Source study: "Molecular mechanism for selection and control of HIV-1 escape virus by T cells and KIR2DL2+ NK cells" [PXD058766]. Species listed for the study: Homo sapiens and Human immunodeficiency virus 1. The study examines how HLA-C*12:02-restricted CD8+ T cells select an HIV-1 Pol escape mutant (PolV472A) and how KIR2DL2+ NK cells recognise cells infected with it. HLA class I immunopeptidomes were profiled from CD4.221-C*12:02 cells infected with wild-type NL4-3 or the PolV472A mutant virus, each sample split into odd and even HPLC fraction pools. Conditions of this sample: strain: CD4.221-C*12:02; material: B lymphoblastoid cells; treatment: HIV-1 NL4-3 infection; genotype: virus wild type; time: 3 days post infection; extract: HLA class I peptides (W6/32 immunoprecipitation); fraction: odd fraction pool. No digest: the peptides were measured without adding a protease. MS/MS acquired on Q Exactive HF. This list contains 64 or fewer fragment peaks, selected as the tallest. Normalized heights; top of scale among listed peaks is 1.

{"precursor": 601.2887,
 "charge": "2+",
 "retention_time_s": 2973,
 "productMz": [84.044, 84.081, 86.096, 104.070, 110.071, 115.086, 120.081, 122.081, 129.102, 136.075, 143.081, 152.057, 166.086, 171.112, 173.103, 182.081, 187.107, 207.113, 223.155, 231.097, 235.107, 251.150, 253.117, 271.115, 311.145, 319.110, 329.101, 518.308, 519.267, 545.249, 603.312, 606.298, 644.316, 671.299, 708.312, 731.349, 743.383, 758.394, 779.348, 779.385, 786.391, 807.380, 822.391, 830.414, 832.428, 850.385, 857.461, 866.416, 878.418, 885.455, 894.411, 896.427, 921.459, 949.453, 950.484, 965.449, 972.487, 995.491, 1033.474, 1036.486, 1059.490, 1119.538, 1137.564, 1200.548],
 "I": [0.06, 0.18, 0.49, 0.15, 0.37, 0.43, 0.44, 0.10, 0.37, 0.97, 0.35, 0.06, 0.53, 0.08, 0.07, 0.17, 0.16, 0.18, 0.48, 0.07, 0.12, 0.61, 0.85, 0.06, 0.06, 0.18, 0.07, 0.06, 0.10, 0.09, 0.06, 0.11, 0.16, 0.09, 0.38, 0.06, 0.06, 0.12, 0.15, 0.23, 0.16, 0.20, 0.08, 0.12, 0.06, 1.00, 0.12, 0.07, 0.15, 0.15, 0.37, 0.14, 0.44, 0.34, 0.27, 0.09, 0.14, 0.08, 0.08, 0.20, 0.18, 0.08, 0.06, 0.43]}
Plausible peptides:
1. AAYGRSPM[Oxidation]VSF (prob. 99%)
Formula: C53H80N14O16S; Backbone bonds with an ion: 7 of 10; Protein match: Transducin-like enhancer protein 3 (TLE3, Q04726); Location: 408-418; Species: Homo sapiens; Precursor neutral mass: 1200.563 Da; Order not shown by the fragments: G4-R5, P7-M8
Peak annotations:
* 850.385 = b8
* 136.075 = immonium Y
* 253.117 = y2
* 166.086 = y1
* 120.081 = immonium F
* 921.459 = a9
* 115.086 = a2
* 143.081 = b2
* 949.453 = b9
* 1036.486 = b10
* 1059.490 = y9
* 187.107 = int. VS
* 786.391 = b8-CH4SO
* 878.418 = y8-H2O
* 885.455 = b9-CH4SO
* 896.427 = y8
* 972.487 = b10-CH4SO
* 235.107 = y2-H2O
* 606.298 = b6
* 519.267 = b5
* 995.491 = y9-CH4SO
* 822.391 = a8
* 832.428 = y8-CH4SO